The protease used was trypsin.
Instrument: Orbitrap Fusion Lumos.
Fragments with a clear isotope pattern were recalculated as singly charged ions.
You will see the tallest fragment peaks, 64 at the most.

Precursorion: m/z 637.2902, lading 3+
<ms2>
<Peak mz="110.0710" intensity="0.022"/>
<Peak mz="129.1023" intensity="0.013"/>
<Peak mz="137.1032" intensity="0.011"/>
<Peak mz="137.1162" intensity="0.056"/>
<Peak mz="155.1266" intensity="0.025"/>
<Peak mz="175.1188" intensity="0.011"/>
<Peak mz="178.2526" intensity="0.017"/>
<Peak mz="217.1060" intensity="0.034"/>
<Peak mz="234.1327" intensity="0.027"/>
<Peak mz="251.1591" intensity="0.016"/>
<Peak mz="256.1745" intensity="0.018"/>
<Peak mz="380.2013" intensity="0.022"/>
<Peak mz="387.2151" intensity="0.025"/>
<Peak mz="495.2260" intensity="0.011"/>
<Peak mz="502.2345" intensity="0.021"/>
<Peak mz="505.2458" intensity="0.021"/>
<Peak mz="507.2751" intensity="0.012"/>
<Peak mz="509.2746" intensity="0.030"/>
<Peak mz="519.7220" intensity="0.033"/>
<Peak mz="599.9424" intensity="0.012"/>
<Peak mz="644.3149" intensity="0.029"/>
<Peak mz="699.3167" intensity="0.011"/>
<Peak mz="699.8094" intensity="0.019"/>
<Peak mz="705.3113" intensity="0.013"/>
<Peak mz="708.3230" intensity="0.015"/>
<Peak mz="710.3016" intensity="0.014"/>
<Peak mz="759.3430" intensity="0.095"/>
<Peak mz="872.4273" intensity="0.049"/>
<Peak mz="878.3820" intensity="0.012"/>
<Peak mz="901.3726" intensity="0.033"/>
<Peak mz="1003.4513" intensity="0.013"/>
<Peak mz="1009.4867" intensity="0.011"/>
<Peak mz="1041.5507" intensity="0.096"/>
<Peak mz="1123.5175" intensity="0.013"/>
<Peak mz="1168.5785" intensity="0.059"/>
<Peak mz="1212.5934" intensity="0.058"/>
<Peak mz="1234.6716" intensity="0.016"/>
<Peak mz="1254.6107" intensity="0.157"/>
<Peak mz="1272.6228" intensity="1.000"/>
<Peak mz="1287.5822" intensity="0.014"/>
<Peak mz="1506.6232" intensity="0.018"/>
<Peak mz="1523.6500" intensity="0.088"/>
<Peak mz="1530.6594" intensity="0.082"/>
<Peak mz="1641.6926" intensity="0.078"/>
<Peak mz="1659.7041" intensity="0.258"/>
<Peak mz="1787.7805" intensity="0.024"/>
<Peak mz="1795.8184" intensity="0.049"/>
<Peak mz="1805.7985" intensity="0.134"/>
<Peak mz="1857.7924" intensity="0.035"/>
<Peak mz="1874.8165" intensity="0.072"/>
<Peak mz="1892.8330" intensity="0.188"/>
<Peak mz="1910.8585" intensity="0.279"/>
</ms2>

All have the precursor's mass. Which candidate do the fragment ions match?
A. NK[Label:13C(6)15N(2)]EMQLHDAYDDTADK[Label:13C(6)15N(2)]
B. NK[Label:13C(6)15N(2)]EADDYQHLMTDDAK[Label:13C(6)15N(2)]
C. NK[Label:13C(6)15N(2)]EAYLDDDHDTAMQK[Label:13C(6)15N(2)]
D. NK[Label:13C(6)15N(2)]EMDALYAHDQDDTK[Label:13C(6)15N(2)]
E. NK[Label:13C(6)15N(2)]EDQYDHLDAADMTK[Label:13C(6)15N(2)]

E

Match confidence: 0.99
Fragment annotation: 155.13 y1 | 256.17 y2 | 387.22 y3 | 644.31 y6 | 759.34 y7 | 872.43 y8 | 1009.49 y9 | 505.25 y9++ | 1287.58 y11 | 708.32 y12++ | 1530.66 y13 | 1659.70 y14 | 1795.82 y15 | 251.16 b2 | 380.20 b3 | 495.23 b4 | 901.37 b7 | 519.72 b8++ | 1523.65 b13 | 137.12 y1-H2O | 699.32 y12-H2O++ | 699.81 y12-NH3++ | 1641.69 y14-H2O | 234.13 b2-NH3 | 1506.62 b13-NH3 | 110.07 immonium H